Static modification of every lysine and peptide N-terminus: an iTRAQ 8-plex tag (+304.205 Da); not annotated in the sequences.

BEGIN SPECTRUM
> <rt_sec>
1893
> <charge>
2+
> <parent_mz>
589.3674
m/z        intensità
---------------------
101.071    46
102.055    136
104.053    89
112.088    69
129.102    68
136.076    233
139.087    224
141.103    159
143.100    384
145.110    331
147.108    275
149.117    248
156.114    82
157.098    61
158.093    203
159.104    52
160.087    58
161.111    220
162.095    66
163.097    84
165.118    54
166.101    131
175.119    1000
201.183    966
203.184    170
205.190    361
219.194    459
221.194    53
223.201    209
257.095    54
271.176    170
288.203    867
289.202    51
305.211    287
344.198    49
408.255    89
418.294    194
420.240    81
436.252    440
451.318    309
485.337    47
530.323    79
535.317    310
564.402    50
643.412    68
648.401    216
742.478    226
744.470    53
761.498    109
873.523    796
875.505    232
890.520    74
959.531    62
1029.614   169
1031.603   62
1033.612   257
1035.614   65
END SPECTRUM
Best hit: MVLLELR, very strong, 99%
Chemical formula: C46[13C]7H96N13[15N]O13S; Share of listed intensity explained: 37%; Backbone bonds with an ion: 6 of 6; Observed mass: 1176.720 Da; Residues whose order the peaks leave open: none
Assignments: 102.055 = imm. E | 104.053 = imm. M | 112.088 = imm. R-NH3 | 158.093 = y1-NH3 | 175.119 = y1 | 271.176 = y2-NH3 | 288.203 = y2 | 305.211 = whole tag | 408.255 = a1 | 436.252 = b1 | 530.323 = y4 | 535.317 = b2 | 643.412 = y5 | 648.401 = b3 | 742.478 = y6 | 761.498 = b4 | 890.520 = b5

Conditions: Sample from Acanthochromis polyacanthus. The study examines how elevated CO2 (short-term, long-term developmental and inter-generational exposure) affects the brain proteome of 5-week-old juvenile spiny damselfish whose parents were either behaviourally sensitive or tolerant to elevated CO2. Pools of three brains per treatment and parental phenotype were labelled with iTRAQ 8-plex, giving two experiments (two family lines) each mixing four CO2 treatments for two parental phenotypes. Conditions of this sample: material: whole brain; time: juvenile, 5 weeks old; extract: protein, tryptic peptides, SCX fractionated; mixed channels: control and elevated CO2 (short-term, long-term, inter-generational) for sensitive and tolerant parental phenotypes. Protease for the digest: trypsin. Instrument: Q Exactive HF.